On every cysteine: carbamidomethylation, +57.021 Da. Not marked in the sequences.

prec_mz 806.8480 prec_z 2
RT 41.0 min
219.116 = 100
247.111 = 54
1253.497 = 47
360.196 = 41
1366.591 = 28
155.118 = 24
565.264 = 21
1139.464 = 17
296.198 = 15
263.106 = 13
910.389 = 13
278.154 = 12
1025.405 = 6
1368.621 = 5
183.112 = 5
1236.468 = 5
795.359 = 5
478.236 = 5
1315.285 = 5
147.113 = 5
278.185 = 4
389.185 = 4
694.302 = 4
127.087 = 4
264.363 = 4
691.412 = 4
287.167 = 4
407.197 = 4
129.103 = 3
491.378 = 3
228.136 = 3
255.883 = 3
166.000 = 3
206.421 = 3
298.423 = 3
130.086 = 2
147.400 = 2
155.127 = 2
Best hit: M[Oxidation]VINNDDTESAEMK
Probability: 0.99
Other possibilities: n/a
Chemical formula: C63H105N17O28S2 | Calculated monoisotopic mass: 1611.6756 Da | Precursor mass error: +3.6 ppm | Matched intensity: 82% | Bonds covered: 12 of 13 | Protein: HEAT repeat-containing protein 1 (HEATR1, Q9H583) | Location: 607-620 | Precursor neutral mass: 1611.681 Da | Order not fixed by the main ion series: M1-V2
Ion assignments:
129.103: y1-H2O
130.086: y1-NH3
147.113: y1
183.112: b2-CH4SO
219.116: a2
228.136: internal IN
247.111: b2
278.154: y2
296.198: b3-CH4SO
360.196: b3
389.185: y3-H2O
407.197: y3
478.236: y4
565.264: y5
694.302: y6
795.359: y7
910.389: y8
1025.405: y9
1139.464: y10
1236.468: y11-NH3
1253.497: y11
1366.591: y12

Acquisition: Sample source (organism): Homo sapiens. Sample conditions: material: cultured cells; fraction: HILIC fraction 11. Fragmentation | HCD.